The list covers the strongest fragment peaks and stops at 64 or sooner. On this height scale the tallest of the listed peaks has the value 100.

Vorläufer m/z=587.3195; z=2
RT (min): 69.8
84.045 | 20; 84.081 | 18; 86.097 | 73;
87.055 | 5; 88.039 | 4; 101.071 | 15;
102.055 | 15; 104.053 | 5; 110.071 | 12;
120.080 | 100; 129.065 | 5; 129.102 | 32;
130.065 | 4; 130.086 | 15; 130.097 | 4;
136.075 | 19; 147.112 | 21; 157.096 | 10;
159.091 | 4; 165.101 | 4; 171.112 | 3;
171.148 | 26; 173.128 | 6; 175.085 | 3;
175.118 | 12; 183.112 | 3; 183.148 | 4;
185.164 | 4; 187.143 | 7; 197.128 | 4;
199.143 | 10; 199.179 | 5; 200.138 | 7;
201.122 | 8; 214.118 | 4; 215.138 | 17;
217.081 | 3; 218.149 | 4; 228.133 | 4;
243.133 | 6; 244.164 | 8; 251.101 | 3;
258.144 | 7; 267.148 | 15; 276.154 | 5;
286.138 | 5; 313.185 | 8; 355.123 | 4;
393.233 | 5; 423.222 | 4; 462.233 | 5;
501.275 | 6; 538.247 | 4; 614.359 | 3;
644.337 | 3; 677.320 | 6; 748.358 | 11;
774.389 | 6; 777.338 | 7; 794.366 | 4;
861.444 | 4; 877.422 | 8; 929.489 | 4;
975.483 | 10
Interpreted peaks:
- y1, 147.112
- y2, 276.154
- y3, 462.233
- y5, 677.320
- y6, 748.358
- y7, 861.444
- y8, 975.483
- b2, 199.143
- b3, 313.185
- y1-H2O, 129.102
- y1-NH3, 130.086
- y2-H2O, 258.144
- a2, 171.148
- Imm-E-H2O, 84.045
- Imm-K-NH3, 84.081
- Imm-L/I, 86.097
- Imm-N, 87.055
- Imm-Q, 101.071
- Imm-E, 102.055
- Imm-W, 159.091
Ranking:
* VVNLASQWEK - firm, 99%
Precursor error: +4.7 ppm
Matched intensity: 46%
Bond coverage: 7 of 9
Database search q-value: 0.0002
Taxon: Sparus aurata
Residues whose order the peaks leave open: S6-Q7

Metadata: Sample from Sparus aurata. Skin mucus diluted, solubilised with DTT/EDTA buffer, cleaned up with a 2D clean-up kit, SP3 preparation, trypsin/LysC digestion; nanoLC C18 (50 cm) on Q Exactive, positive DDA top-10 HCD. Sample conditions: material: skin mucus; treatment: hypoxia. Proteolysis was carried out with trypsin. Tandem mass spectra were obtained on Q Exactive.